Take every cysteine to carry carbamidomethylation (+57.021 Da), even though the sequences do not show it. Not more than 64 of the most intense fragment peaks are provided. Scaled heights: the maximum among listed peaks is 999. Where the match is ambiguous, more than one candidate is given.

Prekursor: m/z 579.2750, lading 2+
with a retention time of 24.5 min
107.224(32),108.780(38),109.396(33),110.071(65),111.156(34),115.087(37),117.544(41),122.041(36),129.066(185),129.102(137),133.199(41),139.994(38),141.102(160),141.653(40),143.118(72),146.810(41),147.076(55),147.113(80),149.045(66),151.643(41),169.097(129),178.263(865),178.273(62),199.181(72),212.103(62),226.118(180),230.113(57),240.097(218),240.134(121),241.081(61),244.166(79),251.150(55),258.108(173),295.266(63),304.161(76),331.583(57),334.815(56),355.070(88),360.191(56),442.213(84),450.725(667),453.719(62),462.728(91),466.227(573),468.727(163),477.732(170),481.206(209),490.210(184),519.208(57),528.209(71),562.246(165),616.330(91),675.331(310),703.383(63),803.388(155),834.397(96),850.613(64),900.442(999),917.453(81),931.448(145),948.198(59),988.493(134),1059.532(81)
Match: EQPQLEEER - 0.98
From protein: Transmembrane protein 163 (TMEM163, A0A096NDI7)
Residues the ladder does not order: E1-Q2, E8-R9
Fragment annotation: 900.442 is y7, 450.725 is y7++, 675.331 is y5, 240.097 is b2-H2O, 258.108 is b2, 562.246 is y4, 803.388 is y6, 442.213 is y7-NH3++, 304.161 is y2, 241.081 is b2-NH3, 230.113 is a2

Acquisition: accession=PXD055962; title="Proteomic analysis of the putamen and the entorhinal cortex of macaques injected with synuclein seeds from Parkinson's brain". Sample details: organism: Papio (baboon). Protease used: trypsin. Spectra from Orbitrap Fusion Lumos, fragmentation method HCD.